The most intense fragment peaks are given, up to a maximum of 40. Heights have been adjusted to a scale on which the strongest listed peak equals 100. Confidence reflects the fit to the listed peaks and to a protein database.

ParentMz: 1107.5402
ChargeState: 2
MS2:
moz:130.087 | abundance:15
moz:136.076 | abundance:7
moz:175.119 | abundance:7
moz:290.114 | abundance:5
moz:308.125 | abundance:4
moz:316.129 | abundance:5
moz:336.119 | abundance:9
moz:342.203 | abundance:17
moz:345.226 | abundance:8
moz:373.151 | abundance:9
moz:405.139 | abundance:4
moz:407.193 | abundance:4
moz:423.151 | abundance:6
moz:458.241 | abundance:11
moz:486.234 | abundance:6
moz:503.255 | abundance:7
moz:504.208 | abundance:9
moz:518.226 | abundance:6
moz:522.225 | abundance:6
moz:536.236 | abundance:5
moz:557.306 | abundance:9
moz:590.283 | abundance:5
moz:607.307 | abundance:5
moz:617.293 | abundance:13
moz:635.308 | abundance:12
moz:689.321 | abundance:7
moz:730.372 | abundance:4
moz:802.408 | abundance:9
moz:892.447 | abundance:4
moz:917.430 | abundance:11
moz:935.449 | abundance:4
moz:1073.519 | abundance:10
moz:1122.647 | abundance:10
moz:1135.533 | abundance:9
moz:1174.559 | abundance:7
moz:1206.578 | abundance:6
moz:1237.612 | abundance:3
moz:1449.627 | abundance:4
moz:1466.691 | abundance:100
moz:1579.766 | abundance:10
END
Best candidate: LSYGDVIPYANETSFPDVAR
P(correct): 0.90
Next best: none found
PTMs: none
Monoisotopic mass: 2213.0641 Da
Precursor error: +0.8 ppm
Bonds covered: 9 of 19
From protein: FACT complex subunit (Tb03.5L5.860, Q580R3)
Position in protein: 484-503
Protein's organism: Trypanosoma brucei
Precursor neutral mass: 2213.066 Da
What each peak is:
- y13, 1466.691
- b6-H2O, 617.293
- b6, 635.308
- y17-NH3++, 917.430
- y14, 1579.766
- y10, 1135.533
- internal YGD, 336.119
- y5, 557.306
- y3, 345.226
- Y immonium, 136.076
- y1, 175.119
- y11, 1206.578
- b5-H2O, 518.226
- internal SYGD, 423.151
- a6, 607.307
- b5, 536.236
- internal SYG-H2O, 290.114
- internal SYG, 308.125
- y8, 892.447
- b7-H2O, 730.372

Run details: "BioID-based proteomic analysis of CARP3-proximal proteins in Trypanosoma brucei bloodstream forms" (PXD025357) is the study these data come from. Source species: Trypanosoma brucei. Digestion: trypsin. The instrument in this experiment was Q Exactive. Fragment m/z values are singly charged equivalents where a charge could be assigned, and as recorded otherwise.